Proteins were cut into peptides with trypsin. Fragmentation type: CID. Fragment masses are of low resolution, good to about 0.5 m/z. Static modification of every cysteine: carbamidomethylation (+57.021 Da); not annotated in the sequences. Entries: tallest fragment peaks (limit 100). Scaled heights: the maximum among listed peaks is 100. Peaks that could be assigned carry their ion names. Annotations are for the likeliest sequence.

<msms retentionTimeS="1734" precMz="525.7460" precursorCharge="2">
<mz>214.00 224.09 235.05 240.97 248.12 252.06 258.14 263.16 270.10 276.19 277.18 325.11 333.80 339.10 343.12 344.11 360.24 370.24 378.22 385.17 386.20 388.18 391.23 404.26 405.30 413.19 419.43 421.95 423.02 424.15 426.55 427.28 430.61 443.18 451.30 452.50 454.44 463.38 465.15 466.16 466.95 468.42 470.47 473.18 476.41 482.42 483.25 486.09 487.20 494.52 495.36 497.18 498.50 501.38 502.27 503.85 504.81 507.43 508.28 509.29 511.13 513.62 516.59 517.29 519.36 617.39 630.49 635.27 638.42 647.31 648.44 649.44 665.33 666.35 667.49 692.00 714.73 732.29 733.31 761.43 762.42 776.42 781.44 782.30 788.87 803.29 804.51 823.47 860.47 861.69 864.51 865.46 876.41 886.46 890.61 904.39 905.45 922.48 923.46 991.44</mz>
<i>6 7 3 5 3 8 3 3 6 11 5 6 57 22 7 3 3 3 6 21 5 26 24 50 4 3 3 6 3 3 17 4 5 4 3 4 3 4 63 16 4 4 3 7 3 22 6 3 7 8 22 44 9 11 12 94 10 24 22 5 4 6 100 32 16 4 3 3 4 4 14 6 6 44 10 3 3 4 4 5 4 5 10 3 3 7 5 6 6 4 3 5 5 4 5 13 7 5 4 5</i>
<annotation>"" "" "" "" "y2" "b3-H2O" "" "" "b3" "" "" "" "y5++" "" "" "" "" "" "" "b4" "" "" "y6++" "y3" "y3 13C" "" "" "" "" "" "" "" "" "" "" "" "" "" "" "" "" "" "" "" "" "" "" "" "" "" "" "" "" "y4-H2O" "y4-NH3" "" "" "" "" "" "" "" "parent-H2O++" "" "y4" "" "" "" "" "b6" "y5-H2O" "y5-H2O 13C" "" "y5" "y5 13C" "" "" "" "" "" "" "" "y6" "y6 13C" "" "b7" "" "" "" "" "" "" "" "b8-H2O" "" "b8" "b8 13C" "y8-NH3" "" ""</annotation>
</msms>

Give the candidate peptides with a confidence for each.
#1 (-17.03)-QSADFDRTK | 99%

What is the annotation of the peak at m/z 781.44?
The peak at m/z 781.44 comes from y6, that is, the last 6 residues (DFDRTK), charge 1+.

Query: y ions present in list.
y2, y3, y4, y5 and y6.

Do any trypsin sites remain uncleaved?
n = 1; after R7.